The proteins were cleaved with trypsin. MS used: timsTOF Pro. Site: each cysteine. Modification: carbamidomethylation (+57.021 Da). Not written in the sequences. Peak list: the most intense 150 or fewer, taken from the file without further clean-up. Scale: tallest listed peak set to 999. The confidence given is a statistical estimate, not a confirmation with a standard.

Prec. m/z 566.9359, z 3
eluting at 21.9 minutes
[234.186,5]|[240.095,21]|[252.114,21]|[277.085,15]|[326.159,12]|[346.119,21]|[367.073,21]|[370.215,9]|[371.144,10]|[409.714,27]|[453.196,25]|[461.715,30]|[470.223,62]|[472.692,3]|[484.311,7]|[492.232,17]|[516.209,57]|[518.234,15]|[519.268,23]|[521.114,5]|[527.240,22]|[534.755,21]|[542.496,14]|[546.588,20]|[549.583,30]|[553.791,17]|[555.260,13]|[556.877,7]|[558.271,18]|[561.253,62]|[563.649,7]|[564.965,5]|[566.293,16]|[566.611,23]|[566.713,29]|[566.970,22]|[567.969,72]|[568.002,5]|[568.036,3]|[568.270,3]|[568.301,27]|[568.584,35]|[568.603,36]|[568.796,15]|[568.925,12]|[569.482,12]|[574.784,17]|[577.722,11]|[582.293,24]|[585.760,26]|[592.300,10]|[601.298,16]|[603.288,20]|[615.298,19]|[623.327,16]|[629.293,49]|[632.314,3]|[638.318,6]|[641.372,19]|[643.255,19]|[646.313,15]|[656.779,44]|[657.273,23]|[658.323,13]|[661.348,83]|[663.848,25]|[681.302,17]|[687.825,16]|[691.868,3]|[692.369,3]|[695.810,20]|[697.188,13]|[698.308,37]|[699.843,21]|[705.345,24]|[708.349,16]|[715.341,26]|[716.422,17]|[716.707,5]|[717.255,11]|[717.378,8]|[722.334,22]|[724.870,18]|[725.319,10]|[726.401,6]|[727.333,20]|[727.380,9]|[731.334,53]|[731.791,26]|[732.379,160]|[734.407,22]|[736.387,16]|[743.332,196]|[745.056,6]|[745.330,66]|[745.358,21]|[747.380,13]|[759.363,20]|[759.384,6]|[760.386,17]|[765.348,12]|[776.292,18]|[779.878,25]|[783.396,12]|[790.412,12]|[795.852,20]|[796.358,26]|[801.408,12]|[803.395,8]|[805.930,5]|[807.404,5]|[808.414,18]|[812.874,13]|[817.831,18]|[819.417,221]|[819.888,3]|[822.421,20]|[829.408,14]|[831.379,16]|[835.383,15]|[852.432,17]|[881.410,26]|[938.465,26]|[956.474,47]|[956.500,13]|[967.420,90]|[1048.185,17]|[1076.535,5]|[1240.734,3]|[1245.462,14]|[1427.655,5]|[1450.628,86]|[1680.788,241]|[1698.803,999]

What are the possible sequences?
  RDDELNHSACNLVR, probability 0.99

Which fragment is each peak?
precursor (1698.803) | y(7) (819.417) | b(6) (743.332) | y(6) (732.379) | b(8) (967.420) | y(5) (661.348) | y(8)-17(2+) (470.223) | precursor-17(3+) (561.253) | b(4) (516.209) | b(5) (629.293) | y(8) (956.474) | b(11)(2+) (656.779) | a(6) (715.341) | y(8)-18 (938.465) | y(12)-18(2+) (705.345) | y(9)-17(2+) (527.240) | internal ACN (346.119) | a(5) (601.298) | y(7)-18 (801.408) | y(10)(2+) (592.300) | b(6)-18 (725.319) | y(12) (1427.655)

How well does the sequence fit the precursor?
Calculation gives m/z 566.9374, hence an error of -2.6 ppm.

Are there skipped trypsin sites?
Cleavage was missed after R1, for a total of 1.

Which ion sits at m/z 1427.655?
For m/z 1427.655, the assignment is y(12): the last 12 residues (DELNHSACNLVR), charge 1+.

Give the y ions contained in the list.
y5, y6, y7, y8, y10 and y12.